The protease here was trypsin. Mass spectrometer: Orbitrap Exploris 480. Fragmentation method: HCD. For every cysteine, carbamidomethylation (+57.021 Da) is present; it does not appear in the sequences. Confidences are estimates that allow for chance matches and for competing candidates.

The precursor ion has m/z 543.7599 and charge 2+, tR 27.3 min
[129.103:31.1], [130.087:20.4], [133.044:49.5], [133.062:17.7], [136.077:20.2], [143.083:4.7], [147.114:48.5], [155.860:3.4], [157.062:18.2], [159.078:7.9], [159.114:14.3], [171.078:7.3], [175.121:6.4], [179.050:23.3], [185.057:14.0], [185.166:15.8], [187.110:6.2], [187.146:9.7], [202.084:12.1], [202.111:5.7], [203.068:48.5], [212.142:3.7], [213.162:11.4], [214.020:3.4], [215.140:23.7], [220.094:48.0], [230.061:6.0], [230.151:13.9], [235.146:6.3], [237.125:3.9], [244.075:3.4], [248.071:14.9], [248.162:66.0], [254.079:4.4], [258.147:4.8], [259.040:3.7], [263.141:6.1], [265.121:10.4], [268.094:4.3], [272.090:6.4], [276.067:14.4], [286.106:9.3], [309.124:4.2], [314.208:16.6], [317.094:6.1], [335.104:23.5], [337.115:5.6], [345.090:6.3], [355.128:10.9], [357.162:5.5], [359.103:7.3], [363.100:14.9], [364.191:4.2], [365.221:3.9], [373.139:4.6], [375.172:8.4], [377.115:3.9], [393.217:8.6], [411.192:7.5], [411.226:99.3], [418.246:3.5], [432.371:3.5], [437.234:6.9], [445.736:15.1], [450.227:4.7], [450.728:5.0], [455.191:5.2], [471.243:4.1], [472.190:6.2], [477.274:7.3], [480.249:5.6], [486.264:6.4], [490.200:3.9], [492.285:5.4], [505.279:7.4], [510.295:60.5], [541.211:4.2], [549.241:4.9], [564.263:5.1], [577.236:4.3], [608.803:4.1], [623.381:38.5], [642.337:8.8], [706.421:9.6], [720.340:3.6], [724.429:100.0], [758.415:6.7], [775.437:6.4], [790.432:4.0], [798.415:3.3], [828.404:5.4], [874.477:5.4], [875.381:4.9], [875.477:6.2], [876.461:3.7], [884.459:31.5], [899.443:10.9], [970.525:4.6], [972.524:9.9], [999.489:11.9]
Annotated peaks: 129.103 is y1-H2O | 130.087 is y1-NH3 | 133.044 is immonium C(cam) | 136.077 is immonium Y | 147.114 is y1 | 185.057 is b2-H2O | 185.166 is internal LV-CO | 187.146 is internal TL-CO | 203.068 is b2 | 213.162 is internal LV | 215.140 is internal TL | 230.151 is y2-H2O | 235.146 is internal VY-CO | 237.125 is internal YT-CO | 248.071 is internal N(deam)C-CO | 248.162 is y2 | 263.141 is internal VY | 265.121 is internal YT | 276.067 is internal N(deam)C | 314.208 is internal TLV | 335.104 is a3 | 345.090 is b3-H2O | 357.162 is internal CTL-H2O | 359.103 is internal N(deam)CT-H2O | 363.100 is b3 | 364.191 is internal VYT | 375.172 is internal CTL | 377.115 is internal N(deam)CT | 393.217 is y3-H2O | 411.226 is y3 | 477.274 is internal TLVY | 490.200 is internal N(deam)CTL | 492.285 is y4-H2O | 510.295 is y4 | 549.241 is a5 | 577.236 is b5 | 623.381 is y5 | 706.421 is y6-H2O | 724.429 is y6 | 884.459 is y7 | 999.489 is y8
Interpretation: SN(deam)CTLVYTK 99%
Elemental formula: C46H75N11O17S; Bond coverage: 8 of 8; Order not fixed by the main ion series: none